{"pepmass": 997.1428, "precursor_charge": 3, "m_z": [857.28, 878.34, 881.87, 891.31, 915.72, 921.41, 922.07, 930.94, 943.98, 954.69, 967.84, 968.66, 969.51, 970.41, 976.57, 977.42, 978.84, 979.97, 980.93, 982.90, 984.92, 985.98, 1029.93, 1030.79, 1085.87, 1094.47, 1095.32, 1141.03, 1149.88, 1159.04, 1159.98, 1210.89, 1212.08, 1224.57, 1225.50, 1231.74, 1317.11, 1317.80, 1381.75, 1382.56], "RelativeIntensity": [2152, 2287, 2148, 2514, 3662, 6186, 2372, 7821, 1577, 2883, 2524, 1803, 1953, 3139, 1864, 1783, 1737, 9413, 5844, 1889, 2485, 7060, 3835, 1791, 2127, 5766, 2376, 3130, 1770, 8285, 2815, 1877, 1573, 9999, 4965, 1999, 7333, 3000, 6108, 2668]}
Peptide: EVEGQMEEVVFDHLHATAFQYSPLGR (confidence 99%)
Modified residues: none; Molecular formula: C133H197N35O42S; Monoisotopic mass: 2988.4076 Da; Precursor error: -0.3 ppm; Bond coverage: 9 of 25; Residues whose order the peaks leave open: E1-E3, G4-Q5, D12-T17, A18-R26
Annotated peaks: 1224.57 y21^2+, 979.97 y17^2+, 1159.04 y20^2+, 930.94 y16^2+, 1317.11 y23^2+, 1094.47 y19^2+, 1029.93 y18^2+, 878.34 y23^3+, 857.28 y15^2+, 1085.87 b19^2+ or y19-17^2+, 976.57 b17^2+

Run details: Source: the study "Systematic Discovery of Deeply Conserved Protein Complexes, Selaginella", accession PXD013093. Sample organism: Selaginella moellendorffii. Experimental condition: run type: fraction series; material: green tissue; extract: native protein extract, size exclusion chromatography; fraction: SEC fraction 06. Peptides were generated by digestion with trypsin. Data acquired on Orbitrap Fusion Lumos. MS2 resolution: low (0.5 m/z tolerance).